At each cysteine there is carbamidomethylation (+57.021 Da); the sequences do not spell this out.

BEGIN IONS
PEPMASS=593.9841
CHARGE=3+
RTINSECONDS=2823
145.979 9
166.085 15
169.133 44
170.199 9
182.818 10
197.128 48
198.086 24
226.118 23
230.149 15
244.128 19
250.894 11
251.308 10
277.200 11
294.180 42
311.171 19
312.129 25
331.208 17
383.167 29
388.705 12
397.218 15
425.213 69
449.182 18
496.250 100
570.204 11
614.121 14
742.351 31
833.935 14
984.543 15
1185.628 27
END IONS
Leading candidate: (+26.02)-LGNNAVTTKLFWDKF, 90%
Modified residues: an acetaldehyde adduct on the N-terminus
Theoretical neutral mass: 1778.9356 Da
Protein's organism: Flavobacterium johnsoniae
Precursor neutral mass: 1778.930 Da
Order taken from the database: L1-G2, T7-L10, F11-D13
Fragment annotation:
y1 166.085
a2 169.133
b2 197.128
internal-TK 230.149
internal-DK 244.128
y2 294.180
b3 311.171
a4 397.218
b4 425.213
internal-FWD 449.182
b5 496.250
y5 742.351
y9 1185.628

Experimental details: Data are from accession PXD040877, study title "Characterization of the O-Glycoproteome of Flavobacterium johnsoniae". The biological material was derived from Flavobacterium johnsoniae UW101. Sample conditions: strain: UW101; extract: SDS-PAGE gel bands, trypsin digest. Proteolytic enzyme: trypsin. MS/MS acquired on Orbitrap Fusion Lumos.